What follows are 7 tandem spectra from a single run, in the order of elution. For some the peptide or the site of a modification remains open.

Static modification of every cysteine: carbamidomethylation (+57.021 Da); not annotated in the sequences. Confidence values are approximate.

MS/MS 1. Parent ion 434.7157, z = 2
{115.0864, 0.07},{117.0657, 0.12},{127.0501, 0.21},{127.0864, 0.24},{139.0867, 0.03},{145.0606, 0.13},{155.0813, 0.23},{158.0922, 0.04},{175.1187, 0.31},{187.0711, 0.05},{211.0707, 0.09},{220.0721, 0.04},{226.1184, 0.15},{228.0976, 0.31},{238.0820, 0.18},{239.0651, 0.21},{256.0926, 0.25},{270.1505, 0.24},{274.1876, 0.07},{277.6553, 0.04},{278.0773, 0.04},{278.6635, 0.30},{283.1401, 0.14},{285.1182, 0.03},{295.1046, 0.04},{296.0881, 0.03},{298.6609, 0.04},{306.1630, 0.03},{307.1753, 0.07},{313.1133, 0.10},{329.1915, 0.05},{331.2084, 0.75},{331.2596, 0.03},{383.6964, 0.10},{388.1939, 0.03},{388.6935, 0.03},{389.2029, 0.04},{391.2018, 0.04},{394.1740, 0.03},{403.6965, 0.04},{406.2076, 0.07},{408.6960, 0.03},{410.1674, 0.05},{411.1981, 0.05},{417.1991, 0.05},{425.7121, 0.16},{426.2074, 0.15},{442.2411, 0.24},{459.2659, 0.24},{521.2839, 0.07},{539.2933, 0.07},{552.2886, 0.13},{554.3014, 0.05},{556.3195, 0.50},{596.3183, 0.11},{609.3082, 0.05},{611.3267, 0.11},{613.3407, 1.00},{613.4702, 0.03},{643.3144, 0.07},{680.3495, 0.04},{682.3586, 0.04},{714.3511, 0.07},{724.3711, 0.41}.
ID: GSE[Dehydrated]GPQGVR (0.85); alternatively something unlisted (0.15)
Labelled peaks: y6 613.3407; y3 331.2084; y5 556.3195; y7 724.3711; y1 175.1187; a3 228.0976; y5(2+) 278.6635; b3 256.0926; y4-17 442.2411; internal GP-28 127.0864; y5-17(2+) 270.1505; y4 459.2659; internal GP 155.0813; b2-18 127.0501; b3-18 238.0820; precursor-18(2+) 425.7121; internal PQ 226.1184; precursor-17(2+) 426.2074; internal GPQ 283.1401; b2 145.0606; a2 117.0657; y6-17 596.3183; b4 313.1133; y6(2+) 307.1753; y8(2+) 406.2076; y5-17 539.2933; y2 274.1876; b5 410.1674; b4-18 295.1046; y1-17 158.0922; y6-17(2+) 298.6609; internal E[Dehydrated]GPQ 394.1740; a4 285.1182

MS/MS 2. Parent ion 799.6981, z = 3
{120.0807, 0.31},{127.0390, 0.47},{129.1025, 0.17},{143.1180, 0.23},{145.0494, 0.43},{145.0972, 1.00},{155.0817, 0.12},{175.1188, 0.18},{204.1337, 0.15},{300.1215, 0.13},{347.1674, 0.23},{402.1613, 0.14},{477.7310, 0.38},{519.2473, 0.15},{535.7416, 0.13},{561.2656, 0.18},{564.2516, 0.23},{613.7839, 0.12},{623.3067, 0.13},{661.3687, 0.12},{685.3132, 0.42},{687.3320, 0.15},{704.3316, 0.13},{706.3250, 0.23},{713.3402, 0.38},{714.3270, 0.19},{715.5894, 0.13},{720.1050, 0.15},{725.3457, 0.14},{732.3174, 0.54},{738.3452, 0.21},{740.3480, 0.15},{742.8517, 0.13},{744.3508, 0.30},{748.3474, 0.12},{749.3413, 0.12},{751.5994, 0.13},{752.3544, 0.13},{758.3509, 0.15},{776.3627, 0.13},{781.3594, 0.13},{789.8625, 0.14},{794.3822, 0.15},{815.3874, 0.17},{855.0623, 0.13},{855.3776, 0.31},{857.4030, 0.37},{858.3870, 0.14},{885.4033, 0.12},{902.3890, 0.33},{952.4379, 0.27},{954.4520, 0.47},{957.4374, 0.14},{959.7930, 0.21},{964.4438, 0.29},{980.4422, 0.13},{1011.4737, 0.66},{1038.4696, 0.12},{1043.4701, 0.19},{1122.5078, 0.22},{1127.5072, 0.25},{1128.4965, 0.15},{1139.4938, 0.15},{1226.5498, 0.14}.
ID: unknown

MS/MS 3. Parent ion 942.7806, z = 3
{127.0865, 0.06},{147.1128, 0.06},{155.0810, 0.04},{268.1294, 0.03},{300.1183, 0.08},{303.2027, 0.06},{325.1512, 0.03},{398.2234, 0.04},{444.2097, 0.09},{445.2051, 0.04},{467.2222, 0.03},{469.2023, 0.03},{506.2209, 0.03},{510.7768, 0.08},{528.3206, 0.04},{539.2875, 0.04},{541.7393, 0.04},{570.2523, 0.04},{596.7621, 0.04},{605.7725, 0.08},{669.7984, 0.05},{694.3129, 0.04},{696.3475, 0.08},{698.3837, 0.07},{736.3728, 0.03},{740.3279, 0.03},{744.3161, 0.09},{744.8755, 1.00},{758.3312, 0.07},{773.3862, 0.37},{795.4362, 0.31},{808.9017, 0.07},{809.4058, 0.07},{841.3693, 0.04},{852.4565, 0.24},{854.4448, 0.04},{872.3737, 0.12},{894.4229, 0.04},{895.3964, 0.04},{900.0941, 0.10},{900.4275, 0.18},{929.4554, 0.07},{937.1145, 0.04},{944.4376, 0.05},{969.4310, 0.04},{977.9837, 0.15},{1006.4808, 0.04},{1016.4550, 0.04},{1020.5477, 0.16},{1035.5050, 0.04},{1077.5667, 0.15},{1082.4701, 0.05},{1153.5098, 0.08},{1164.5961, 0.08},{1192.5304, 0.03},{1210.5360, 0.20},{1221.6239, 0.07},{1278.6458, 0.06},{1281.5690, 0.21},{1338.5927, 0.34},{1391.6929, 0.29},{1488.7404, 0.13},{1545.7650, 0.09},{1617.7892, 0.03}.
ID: GAP[Oxidation]GEKGEGGP[Oxidation]P[Oxidation]GAAGPP[Oxidation]GGSGPAGPP[Oxidation]GPQGVK (0.65); alternatively something unlisted (0.35)
Labelled peaks: y17(2+) 744.8755; y18(2+) 773.3862; b16 1338.5927; y8 795.4362; y16 1391.6929; y9 852.4565; b15 1281.5690; b14 1210.5360; y31(3+) 13C 900.4275; y11 1020.5477; y12 1077.5667; y17 1488.7404; y31(3+) 900.0941; internal EKGE 444.2097; y18 1545.7650; y13 1164.5961; internal P[Oxidation]GE 300.1183; y11(2+) 510.7768; b14(2+) 605.7725; y16(2+) 696.3475; y19(2+) 13C 809.4058; y22(2+) 929.4554; y7 698.3837; y19(2+) 808.9017; y14 1221.6239; y15 1278.6458; y1 147.1128; y3 303.2027; internal GP-28 127.0865; b16(2+) 669.7984; b12 1082.4701; y12(2+) 539.2875; b11 969.4310; b13(2+) 570.2523; b25(2+) 1016.4550; b12(2+) 541.7393; y8(2+) 398.2234; precursor-17(3+) 937.1145; internal GP 155.0810; b14-18(2+) 596.7621; internal GPP[Oxidation] 268.1294; internal P[Oxidation]GAAGP 467.2222; internal PP[Oxidation]GGSG 469.2023; internal GPP[Oxidation]G 325.1512; b14-18 1192.5304

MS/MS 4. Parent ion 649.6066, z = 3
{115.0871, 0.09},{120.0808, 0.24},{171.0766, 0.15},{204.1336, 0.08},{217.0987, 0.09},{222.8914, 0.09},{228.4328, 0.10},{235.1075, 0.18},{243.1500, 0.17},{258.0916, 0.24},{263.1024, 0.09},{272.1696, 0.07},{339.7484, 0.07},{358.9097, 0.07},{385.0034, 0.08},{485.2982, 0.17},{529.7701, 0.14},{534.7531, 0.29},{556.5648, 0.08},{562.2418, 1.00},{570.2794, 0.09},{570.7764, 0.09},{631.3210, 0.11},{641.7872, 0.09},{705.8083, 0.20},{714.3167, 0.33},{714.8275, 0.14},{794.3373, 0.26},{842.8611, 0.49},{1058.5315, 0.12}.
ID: FDPCQCAPCPNN[Deamidated]GRPR (0.90)
Labelled peaks: y14(3+) 562.2418; y14(2+) 842.8611; y12(2+) 714.3167; y9(2+) 534.7531; y13(2+) 794.3373; immonium F 120.0808; internal PC 258.0916; y12-17(2+) 705.8083; a2 235.1075; y4 485.2982; y4(2+) 243.1500; b2 263.1024; y10(2+) 13C 570.7764; y11-17(2+) 641.7872; y10(2+) 570.2794; y2 272.1696

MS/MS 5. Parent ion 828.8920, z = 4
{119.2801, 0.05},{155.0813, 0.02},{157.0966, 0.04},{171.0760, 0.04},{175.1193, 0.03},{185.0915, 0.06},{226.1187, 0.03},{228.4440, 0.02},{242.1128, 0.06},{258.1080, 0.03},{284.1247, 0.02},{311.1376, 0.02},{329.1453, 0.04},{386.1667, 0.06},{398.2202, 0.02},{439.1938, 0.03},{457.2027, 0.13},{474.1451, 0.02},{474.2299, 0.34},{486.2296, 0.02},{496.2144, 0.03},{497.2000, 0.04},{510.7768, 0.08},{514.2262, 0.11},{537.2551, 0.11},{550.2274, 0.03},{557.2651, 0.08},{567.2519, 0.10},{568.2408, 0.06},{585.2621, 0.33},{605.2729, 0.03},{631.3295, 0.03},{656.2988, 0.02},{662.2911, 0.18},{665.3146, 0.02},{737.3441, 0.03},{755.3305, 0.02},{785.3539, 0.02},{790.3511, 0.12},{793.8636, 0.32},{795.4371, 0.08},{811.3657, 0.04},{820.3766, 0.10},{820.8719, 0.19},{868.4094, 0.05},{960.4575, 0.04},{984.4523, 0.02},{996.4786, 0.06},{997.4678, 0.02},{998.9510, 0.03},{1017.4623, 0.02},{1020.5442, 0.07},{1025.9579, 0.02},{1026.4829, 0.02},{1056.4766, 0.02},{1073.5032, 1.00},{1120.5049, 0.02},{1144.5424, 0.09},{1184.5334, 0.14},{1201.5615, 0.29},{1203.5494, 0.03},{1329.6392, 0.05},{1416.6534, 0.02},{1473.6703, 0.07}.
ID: GLP[Oxidation]GTP[Oxidation]GTDGPKGAAGPDGPPGAQGPP[Oxidation]GLQGMP[Oxidation]GER (0.10); alternatively GLP[Oxidation]GTPGTDGPKGAAGPDGPP[Oxidation]GAQGPP[Oxidation]GLQGMP[Oxidation]GER (0.10); alternatively GLPGTP[Oxidation]GTDGPKGAAGPDGPP[Oxidation]GAQGPP[Oxidation]GLQGMP[Oxidation]GER (0.10); alternatively something unlisted (0.70)
These differ only in where the modification sits.
Labelled peaks, taking the likeliest candidate: y10 1073.5032; y4 474.2299; y6 662.2911; y4-17 457.2027; y7 790.3511; y10(2+) 537.2551; internal GTP[Oxidation]G 329.1453; y9 960.4575; internal AGP 226.1187; y1 175.1193; y5 605.2729; y10-17 1056.4766

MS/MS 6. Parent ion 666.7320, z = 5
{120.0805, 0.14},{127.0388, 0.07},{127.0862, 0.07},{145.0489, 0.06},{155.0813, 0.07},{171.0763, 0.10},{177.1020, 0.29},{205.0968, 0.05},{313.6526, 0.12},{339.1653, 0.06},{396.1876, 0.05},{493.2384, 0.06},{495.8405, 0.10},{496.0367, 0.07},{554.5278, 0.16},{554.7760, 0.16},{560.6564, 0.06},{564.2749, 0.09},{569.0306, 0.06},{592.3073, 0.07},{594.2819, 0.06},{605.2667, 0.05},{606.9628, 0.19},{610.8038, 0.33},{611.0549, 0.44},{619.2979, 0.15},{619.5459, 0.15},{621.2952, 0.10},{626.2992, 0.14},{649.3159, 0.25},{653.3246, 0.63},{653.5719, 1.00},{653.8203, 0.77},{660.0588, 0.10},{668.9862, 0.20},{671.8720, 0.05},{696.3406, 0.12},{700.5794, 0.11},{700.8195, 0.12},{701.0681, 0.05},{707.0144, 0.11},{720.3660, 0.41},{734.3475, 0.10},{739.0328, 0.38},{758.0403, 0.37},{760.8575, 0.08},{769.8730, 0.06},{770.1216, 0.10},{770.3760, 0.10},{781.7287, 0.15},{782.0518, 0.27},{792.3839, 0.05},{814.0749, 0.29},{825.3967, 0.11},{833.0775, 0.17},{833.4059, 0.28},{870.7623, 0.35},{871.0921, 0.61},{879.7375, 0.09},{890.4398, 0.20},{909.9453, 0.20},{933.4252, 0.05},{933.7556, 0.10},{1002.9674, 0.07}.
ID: VGPP[Oxidation]GPAGAP[Oxidation]GPAGPIGEP[Oxidation]GKEGPP[Oxidation]GLRGDP[Oxidation]GSHGR (0.35); alternatively something unlisted (0.65)
Labelled peaks: y27(3+) 13C 871.0921; b9 720.3660; y22(3+) 739.0328; y23(3+) 758.0403; y27(3+) 870.7623; y25(3+) 814.0749; b10 833.4059; y20(3+) 668.9862; y18(2+) 909.9453; b11 890.4398; y18(3+) 606.9628; y26(3+) 833.0775; y12(2+) 619.2979; y24(3+) 781.7287; y6 626.2992; y6(2+) 313.6526; y14(2+) 696.3406; y15(2+) 760.8575; y20(2+) 1002.9674; b7 592.3073; internal P[Oxidation]GPA 339.1653; internal PP[Oxidation]GPAG 493.2384; internal P[Oxidation]GPAG 396.1876

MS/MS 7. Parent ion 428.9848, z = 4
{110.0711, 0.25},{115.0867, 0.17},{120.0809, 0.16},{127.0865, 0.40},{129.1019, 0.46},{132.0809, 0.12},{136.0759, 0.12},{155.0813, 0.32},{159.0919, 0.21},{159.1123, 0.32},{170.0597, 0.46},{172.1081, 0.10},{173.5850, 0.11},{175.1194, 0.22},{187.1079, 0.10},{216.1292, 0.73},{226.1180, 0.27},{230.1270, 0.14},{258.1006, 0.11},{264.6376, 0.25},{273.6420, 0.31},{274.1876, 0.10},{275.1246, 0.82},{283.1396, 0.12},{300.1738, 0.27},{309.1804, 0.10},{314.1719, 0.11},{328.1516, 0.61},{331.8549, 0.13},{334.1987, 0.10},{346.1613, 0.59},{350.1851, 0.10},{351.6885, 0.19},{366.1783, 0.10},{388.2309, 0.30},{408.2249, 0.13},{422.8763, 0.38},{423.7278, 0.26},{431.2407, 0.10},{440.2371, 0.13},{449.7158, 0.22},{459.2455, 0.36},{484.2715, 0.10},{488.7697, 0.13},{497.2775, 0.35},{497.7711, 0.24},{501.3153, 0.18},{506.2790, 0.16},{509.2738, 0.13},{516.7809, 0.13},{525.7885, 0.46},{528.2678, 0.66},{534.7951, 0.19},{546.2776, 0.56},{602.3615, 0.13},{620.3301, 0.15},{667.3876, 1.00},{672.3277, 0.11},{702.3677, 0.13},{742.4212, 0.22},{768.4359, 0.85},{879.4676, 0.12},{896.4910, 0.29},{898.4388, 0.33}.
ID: HHALSVGPQTT[Dehydrated]TLNVR (0.55); alternatively HHALSVGPQT[Dehydrated]TTLNVR (0.35); alternatively something unlisted (0.10)
These differ only in where the modification sits.
Labelled peaks, taking the likeliest candidate: y6-18 667.3876; y7-18 768.4359; b2 275.1246; b5-18 528.2678; b3-18 328.1516; b3 346.1613; b5 546.2776; y10-18(2+) 525.7885; internal GP-28 127.0865; b4 459.2455; y9-18(2+) 497.2775; internal SV-28 159.1123; internal GP 155.0813; b5(2+) 273.6420; y3 388.2309; y8-18 896.4910; internal PQ 226.1180; b5-18(2+) 264.6376; immonium H 110.0711; y9-17(2+) 497.7711; y1 175.1194; b7(2+) 351.6885; y10(2+) 534.7951; y4 501.3153; y9(2+) 506.2790; b4(2+) 230.1270; y5 602.3615; b7 702.3677; internal GPQ 283.1396; b6-18(2+) 314.1719; b3(2+) 173.5850; y6-18(2+) 334.1987; y2 274.1876; internal SV 187.1079

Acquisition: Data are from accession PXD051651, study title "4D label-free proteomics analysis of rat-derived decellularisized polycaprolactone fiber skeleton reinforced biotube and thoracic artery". Sample organism: Rattus norvegicus. Decellularized scaffolds trypsin-digested; peptides separated on EASY-nLC 1000 nano-UHPLC, NSI ionization, analysed label-free (4D) on Orbitrap Exploris 480. Experimental condition: material: decellularized polycaprolactone fiber reinforced biotube. Cleavage enzyme: trypsin. Fragmentation mode: HCD.